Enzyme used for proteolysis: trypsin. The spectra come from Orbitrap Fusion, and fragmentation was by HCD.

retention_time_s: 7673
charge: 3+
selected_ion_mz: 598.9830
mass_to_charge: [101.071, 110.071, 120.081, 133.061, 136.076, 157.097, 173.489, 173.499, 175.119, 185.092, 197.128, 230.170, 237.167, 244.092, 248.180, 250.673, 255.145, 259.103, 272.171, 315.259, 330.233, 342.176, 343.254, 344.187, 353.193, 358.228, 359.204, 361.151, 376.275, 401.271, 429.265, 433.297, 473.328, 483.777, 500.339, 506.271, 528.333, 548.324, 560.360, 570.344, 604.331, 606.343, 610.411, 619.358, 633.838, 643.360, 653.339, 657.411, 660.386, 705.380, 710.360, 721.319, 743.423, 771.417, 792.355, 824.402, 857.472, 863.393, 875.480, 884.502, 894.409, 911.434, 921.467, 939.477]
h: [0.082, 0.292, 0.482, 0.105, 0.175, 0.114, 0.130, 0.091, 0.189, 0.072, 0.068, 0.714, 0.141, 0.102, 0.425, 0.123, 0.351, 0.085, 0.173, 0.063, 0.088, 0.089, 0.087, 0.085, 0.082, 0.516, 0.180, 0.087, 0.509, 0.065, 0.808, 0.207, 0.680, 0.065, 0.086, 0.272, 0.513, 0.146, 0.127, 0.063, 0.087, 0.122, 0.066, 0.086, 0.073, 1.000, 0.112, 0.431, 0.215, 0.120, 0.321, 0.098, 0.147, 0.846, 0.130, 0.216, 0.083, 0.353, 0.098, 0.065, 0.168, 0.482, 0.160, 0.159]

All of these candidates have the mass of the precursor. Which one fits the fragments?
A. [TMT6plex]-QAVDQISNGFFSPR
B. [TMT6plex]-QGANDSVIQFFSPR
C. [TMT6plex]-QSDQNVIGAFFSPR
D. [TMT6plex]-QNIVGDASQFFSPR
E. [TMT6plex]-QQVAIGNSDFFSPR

Option A, [TMT6plex]-QAVDQISNGFFSPR. b and y ions matched: 14 for A, 6 for B, 6 for C, 7 for D and 6 for E.

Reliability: firm, 99%
Explained peaks: 175.119: y1, 272.171: y2, 359.204: y3, 506.271: y4, 653.339: y5, 710.360: y6, 824.402: y7, 911.434: y8, 358.228: b1, 429.265: b2, 528.333: b3, 643.360: b4, 771.417: b5, 884.502: b6, 255.145: y2-17, 342.176: y3-17, 894.409: y8-17, 330.233: a1, 401.271: a2, 500.339: a3, 743.423: a5, 157.097: int SP-28, 185.092: int SP, 244.092: int DQ, 259.103: int SNG, 101.071: imm(Q), 120.081: imm(F), 230.170: intact tag
Probable second peptide in the scan: [TMT6plex]-IM[Oxidation]NTFSVVPSPK[TMT6plex]/3 at m/z 598.68, with 376.275: y1, 473.328: y2, 560.360: y3, 604.331: b3, 657.411: y4, 705.380: b4, 939.477: b6